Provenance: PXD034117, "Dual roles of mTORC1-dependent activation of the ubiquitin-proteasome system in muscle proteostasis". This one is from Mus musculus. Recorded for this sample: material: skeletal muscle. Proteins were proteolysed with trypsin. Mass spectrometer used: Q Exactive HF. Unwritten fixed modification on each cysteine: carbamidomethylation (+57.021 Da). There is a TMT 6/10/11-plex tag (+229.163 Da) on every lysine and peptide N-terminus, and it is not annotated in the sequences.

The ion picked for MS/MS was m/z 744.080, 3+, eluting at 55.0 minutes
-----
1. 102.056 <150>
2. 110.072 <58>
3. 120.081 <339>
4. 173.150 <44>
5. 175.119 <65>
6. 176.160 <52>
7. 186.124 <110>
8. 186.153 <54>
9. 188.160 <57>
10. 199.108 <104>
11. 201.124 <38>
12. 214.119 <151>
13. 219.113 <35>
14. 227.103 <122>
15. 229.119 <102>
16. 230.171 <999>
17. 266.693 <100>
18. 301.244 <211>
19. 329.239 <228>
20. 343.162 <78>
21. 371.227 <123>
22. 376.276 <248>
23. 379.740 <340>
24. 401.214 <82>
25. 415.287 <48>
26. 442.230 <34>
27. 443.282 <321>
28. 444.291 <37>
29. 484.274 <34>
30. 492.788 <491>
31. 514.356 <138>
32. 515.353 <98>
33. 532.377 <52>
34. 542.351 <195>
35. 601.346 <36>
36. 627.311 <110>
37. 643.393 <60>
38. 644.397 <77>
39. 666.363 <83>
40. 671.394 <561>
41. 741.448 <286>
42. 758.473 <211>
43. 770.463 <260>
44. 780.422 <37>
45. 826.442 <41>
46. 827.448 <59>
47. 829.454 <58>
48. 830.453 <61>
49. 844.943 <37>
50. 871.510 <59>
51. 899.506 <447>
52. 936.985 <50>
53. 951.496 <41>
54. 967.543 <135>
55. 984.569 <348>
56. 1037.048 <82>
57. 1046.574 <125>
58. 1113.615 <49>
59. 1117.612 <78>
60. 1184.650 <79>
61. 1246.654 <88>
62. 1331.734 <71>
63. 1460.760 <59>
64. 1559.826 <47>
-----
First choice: VNVEVEFAEPEPERK
How sure: secure, 99%
Modified residues: only the fixed ones; Elemental formula: C94[13C]8H162N22[15N]2O31; Calculated monoisotopic mass: 2229.2047 Da; Matched intensity: 88%; Backbone bonds with an ion: 12 of 14; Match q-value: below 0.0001; Protein match: Titin (Ttn, A2ASS6); Protein positions: 1651-1665; Neutral mass: 2229.218 Da
Peak labels:
-----
1. 102.056 <150> [E immonium]
2. 110.072 <58> [unknown]
3. 120.081 <339> [F immonium]
4. 173.150 <44> [unknown]
5. 175.119 <65> [unknown]
6. 176.160 <52> [unknown]
7. 186.124 <110> [NV-28 internal]
8. 186.153 <54> [unknown]
9. 188.160 <57> [unknown]
10. 199.108 <104> [EP-28 internal]
11. 201.124 <38> [VE-28 internal]
12. 214.119 <151> [NV internal]
13. 219.113 <35> [FA internal]
14. 227.103 <122> [EP internal]
15. 229.119 <102> [VE internal]
16. 230.171 <999> [whole tag]
17. 266.693 <100> [y2^2]
18. 301.244 <211> [a1]
19. 329.239 <228> [b1]
20. 343.162 <78> [NVE internal]
21. 371.227 <123> [y4-17^2]
22. 376.276 <248> [y1]
23. 379.740 <340> [y4^2]
24. 401.214 <82> [unknown]
25. 415.287 <48> [a2]
26. 442.230 <34> [NVEV internal]
27. 443.282 <321> [b2]
28. 444.291 <37> [unknown]
29. 484.274 <34> [y6-17^2]
30. 492.788 <491> [y6^2]
31. 514.356 <138> [a3]
32. 515.353 <98> [y2-17]
33. 532.377 <52> [y2]
34. 542.351 <195> [b3]
35. 601.346 <36> [unknown]
36. 627.311 <110> [unknown]
37. 643.393 <60> [unknown]
38. 644.397 <77> [y3-17]
39. 666.363 <83> [y9^2]
40. 671.394 <561> [b4]
41. 741.448 <286> [y4-17]
42. 758.473 <211> [y4]
43. 770.463 <260> [b5]
44. 780.422 <37> [y11^2]
45. 826.442 <41> [unknown]
46. 827.448 <59> [unknown]
47. 829.454 <58> [unknown]
48. 830.453 <61> [unknown]
49. 844.943 <37> [y12^2]
50. 871.510 <59> [a6]
51. 899.506 <447> [b6]
52. 936.985 <50> [unknown]
53. 951.496 <41> [y14^2]
54. 967.543 <135> [y6-17]
55. 984.569 <348> [y6]
56. 1037.048 <82> [unknown]
57. 1046.574 <125> [b7]
58. 1113.615 <49> [y7]
59. 1117.612 <78> [b8]
60. 1184.650 <79> [y8]
61. 1246.654 <88> [b9]
62. 1331.734 <71> [unknown]
63. 1460.760 <59> [y10]
64. 1559.826 <47> [y11]
-----